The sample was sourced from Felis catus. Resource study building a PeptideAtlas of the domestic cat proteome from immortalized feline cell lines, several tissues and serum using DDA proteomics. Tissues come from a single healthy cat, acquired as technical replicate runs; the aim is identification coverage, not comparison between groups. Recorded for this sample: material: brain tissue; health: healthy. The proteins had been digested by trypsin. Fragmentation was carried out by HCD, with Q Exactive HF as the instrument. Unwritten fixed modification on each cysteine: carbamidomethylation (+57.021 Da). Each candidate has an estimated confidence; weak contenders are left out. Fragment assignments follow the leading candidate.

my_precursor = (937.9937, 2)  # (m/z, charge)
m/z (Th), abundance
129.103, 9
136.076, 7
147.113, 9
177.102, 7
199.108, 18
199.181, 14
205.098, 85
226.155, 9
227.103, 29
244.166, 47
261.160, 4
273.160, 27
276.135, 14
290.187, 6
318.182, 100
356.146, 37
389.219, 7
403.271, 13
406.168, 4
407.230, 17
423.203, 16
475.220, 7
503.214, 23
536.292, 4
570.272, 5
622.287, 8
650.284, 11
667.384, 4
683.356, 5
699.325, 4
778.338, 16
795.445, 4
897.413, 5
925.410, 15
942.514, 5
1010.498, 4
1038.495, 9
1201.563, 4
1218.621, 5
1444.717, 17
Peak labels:
* 129.103 = y1-H2O
* 136.076 = immonium Y
* 147.113 = y1
* 177.102 = a2
* 199.108 = internal PE-CO
* 205.098 = b2
* 226.155 = y2-H2O
* 227.103 = internal PE
* 244.166 = y2
* 261.160 = internal FL
* 276.135 = internal FQ
* 290.187 = a3
* 318.182 = b3
* 356.146 = internal PEE
* 389.219 = y3-H2O
* 407.230 = y3
* 423.203 = internal FFQ
* 503.214 = internal PEEF
* 536.292 = internal FQFL
* 570.272 = internal FFQF
* 650.284 = internal PEEFF
* 667.384 = y5
* 778.338 = internal PEEFFQ
* 795.445 = y6
* 942.514 = y7
* 1218.621 = y9
* 1444.717 = y11
Candidate: FGLIPEEFFQFLYPK
Match probability: 0.99
PTMs: none; Calculated mass: 1873.9655 Da; Precursor mass error: +3.9 ppm; Share of listed intensity explained: 81%; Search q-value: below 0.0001; Protein: ATP synthase subunit b (ATP5PB, A0ABI7Z181); Location: 86-100; Measured neutral mass: 1873.973 Da